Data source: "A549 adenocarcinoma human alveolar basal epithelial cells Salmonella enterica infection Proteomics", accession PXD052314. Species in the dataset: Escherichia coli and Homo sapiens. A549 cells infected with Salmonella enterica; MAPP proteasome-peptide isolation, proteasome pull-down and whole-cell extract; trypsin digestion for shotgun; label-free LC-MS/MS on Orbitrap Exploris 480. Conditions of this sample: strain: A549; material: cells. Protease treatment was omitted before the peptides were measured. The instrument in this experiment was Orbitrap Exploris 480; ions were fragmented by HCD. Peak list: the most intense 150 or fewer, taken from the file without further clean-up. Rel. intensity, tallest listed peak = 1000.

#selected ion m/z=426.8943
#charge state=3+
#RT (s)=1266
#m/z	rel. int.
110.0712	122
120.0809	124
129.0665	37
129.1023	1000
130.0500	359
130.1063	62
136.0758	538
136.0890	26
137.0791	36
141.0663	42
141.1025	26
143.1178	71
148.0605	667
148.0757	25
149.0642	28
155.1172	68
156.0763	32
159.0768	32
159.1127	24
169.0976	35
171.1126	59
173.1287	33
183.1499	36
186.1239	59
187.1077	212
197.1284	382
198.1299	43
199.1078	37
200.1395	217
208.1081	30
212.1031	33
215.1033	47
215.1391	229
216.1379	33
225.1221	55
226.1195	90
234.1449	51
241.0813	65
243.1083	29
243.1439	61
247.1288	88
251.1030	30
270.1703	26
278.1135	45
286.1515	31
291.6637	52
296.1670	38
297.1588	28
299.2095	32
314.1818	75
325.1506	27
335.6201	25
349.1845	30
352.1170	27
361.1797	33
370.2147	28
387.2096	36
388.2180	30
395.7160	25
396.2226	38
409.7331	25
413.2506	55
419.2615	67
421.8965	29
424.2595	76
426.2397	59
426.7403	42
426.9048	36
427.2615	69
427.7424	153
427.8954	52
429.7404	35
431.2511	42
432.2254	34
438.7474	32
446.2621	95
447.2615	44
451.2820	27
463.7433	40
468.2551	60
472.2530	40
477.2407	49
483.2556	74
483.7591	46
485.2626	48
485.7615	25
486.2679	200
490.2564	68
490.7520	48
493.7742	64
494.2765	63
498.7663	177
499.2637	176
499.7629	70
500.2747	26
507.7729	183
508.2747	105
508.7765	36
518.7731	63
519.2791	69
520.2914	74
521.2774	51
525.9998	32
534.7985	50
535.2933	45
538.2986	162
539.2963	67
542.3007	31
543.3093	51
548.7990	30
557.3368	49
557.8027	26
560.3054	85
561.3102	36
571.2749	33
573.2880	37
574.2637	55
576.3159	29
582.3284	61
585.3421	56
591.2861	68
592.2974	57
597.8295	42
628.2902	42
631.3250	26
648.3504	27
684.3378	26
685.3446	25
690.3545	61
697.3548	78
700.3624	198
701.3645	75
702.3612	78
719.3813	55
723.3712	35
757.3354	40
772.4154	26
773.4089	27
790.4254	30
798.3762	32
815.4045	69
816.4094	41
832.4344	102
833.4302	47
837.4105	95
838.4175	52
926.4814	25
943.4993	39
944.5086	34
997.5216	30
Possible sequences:
1. ELAKNYNKAVE, probability 99%
Mods: none
Formula: C56H91N15O19
Calculated monoisotopic mass: 1277.6616 Da
Precursor error: -0.4 ppm
Source protein: 26S proteasome non-ATPase regulatory subunit 14 (PSMD14, O00487)
Measured neutral mass: 1277.661 Da
Ions assigned:
148.06 y1
247.13 y2
446.26 y4
560.31 y5
723.37 y6
837.41 y7
483.26 y8 2+
518.77 y9 2+
719.38 b6
130.05 y1-H2O
542.30 y5-H2O
225.12 b2-H2O
424.26 b4-H2O
538.30 b5-H2O
815.40 b7-H2O
943.50 b8-H2O
472.25 b8-H2O 2+
507.77 b9-H2O 2+
557.80 b10-NH3 2+
215.14 a2
299.21 int. KAV
314.18 int. AKN
413.25 int. NKAV
136.08 Y immonium
137.08 Y immonium iso1
149.06 y1 iso1
447.26 y4 iso1
483.76 y8 2+ iso1
508.27 b9-H2O 2+ iso1
508.78 b9-H2O 2+ iso2
519.28 y9 2+ iso1
561.31 y5 iso1
816.41 b7-H2O iso1
838.42 y7 iso1
944.51 b8-H2O iso1